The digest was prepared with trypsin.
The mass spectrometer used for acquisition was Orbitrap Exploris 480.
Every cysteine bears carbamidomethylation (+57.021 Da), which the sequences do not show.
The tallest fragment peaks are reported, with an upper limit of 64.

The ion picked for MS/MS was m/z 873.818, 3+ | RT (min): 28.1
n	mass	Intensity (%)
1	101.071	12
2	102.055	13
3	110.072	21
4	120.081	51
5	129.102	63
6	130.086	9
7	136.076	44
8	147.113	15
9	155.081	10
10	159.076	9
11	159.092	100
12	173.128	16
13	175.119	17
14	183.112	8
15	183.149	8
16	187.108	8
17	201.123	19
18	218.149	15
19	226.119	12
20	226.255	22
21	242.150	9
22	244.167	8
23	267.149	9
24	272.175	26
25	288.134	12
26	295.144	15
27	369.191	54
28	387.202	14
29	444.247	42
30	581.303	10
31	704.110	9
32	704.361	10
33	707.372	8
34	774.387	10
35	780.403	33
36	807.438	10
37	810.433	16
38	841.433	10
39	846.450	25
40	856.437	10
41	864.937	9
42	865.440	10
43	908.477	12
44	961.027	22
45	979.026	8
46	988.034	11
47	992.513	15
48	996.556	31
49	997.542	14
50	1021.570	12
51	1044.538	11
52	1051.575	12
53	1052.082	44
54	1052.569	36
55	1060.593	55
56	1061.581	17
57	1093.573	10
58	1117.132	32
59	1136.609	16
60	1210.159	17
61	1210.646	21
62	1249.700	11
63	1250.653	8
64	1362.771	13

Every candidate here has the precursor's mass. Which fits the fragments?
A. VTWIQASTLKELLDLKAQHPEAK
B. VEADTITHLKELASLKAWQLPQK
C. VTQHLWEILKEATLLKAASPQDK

Best fit: A

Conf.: very high, 99%
Ions assigned: y1 = 147.11; y2 = 218.15; y4 = 444.25; y5 = 581.30; y7 = 780.40; y9 = 1021.57; y10 = 1136.61; y11 = 1249.70; y12 = 1362.77; y17²⁺ = 961.03; y18²⁺ = 996.56; y19²⁺ = 1060.59; y20²⁺ = 1117.13; y21²⁺ = 1210.16; b2 = 201.12; b3 = 387.20; y1-H2O = 129.10; y1-NH3 = 130.09; y18-NH3²⁺ = 988.03; y19-H2O²⁺ = 1051.58; y19-NH3²⁺ = 1052.08; b2-H2O = 183.11; b3-H2O = 369.19; a2 = 173.13; int(AS) = 159.08; int(IQ) = 242.15; int(TW) = 288.13; immonium Q = 101.07; immonium E = 102.06; immonium H = 110.07; immonium W = 159.09